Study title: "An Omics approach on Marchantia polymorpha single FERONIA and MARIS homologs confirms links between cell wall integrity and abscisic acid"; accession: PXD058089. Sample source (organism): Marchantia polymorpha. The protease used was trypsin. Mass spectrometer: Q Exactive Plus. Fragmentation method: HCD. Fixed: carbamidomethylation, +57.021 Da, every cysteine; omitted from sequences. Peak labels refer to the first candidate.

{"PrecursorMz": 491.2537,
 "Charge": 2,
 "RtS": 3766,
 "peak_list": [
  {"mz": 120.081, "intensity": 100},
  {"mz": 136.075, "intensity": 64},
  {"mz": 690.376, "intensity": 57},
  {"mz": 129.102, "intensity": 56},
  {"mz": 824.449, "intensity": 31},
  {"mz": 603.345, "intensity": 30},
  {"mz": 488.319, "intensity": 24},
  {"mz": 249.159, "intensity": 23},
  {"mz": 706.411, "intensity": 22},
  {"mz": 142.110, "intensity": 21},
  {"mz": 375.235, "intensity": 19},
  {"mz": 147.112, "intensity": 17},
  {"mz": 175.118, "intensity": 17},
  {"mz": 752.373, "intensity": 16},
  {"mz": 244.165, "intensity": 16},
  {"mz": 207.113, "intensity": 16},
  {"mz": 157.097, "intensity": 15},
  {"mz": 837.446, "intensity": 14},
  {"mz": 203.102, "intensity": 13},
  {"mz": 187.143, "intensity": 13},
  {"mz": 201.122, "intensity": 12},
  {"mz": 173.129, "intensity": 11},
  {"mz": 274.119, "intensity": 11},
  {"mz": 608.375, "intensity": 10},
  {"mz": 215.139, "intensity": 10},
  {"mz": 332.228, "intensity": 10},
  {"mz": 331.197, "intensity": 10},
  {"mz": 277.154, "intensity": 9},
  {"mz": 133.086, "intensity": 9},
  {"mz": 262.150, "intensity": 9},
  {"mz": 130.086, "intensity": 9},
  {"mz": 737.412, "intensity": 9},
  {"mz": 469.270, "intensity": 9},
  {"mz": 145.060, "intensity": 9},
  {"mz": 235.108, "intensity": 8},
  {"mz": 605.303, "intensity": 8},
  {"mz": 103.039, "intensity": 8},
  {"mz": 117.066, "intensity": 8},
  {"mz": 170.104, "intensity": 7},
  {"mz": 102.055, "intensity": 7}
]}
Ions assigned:
117.066	a2+
120.081	Imm-F
145.060	b2+
175.118	y1+
262.150	y2+
274.119	b3-H2O+
375.235	y3+
488.319	y4+
603.345	y5+
690.376	y6+
837.446	y7+
Proposed peptides:
  GSFSDIISR (confidence 99%)
Molecular formula: C42H68N12O15; Precursor error: +0.1 ppm; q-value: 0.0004; Measured neutral mass: 980.493 Da; Residues whose order the peaks leave open: G1-S2